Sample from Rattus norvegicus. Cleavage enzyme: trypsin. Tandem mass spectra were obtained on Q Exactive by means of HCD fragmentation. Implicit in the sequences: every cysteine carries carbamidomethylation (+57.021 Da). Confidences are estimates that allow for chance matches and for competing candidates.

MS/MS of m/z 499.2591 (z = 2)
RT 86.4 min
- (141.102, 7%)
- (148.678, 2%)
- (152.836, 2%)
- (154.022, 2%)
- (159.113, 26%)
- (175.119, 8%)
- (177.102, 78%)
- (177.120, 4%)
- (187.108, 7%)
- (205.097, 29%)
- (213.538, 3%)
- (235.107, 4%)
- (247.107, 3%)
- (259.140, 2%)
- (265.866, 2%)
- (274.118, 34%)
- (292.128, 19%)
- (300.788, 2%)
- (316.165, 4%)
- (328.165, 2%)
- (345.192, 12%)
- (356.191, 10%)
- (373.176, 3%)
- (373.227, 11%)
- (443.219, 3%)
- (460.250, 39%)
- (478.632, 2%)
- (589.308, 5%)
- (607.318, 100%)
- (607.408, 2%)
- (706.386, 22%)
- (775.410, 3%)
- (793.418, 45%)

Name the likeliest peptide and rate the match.
  GFSVFSPTR	very strong

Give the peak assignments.
159.113 (int. SV-CO), 175.119 (y1), 177.102 (a2), 187.108 (int. SV), 205.097 (b2), 235.107 (int. FS), 259.140 (y2-NH3), 274.118 (b3-H2O), 292.128 (b3), 356.191 (y3-NH3), 443.219 (y4-NH3), 460.250 (y4), 589.308 (y5-H2O), 607.318 (y5), 706.386 (y6), 775.410 (y7-H2O), 793.418 (y7)

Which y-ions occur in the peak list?
y1, y4, y5, y6 and y7.

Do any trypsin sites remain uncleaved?
Missed cleavages: none.

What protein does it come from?
Cytochrome P450 4A2 (Cyp4a2, P20816), residues 2 to 10.